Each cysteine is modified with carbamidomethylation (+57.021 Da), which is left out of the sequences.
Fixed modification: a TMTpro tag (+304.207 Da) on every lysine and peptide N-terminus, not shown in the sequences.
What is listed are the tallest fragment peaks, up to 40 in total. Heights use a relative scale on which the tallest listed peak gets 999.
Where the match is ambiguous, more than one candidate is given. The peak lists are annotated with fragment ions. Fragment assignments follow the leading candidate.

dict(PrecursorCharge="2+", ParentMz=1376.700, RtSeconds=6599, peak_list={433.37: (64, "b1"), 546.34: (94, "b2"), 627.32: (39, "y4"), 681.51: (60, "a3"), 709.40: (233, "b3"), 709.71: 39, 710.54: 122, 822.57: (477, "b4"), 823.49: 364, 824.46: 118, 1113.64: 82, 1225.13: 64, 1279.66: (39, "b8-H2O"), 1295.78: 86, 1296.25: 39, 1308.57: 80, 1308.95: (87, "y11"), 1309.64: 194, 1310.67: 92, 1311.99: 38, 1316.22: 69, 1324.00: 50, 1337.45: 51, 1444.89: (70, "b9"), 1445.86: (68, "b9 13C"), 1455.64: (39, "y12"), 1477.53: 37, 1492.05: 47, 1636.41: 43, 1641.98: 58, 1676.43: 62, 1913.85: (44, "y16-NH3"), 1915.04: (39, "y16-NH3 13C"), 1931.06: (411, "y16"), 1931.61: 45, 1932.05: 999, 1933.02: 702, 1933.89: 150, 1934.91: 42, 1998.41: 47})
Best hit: QLYIPQSYFPVGTVVEYECR
Match confidence: 0.90
Elemental formula: C121[13C]7H191N27[15N]2O36S
Explained intensity: 32%
Bonds covered: 7 of 19
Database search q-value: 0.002

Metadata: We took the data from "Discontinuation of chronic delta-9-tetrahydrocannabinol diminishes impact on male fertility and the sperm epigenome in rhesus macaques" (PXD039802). Origin (species): Macaca mulatta. Conditions of this sample: run type: fraction series; material: seminal fluid; mixed conditions: pre-THC, moderate THC, heavy THC and post-discontinuation samples plus pooled reference. Protease for the digest: trypsin. Measurements were performed with Orbitrap Fusion as the instrument. Expect fragment mass errors of up to 0.5 m/z.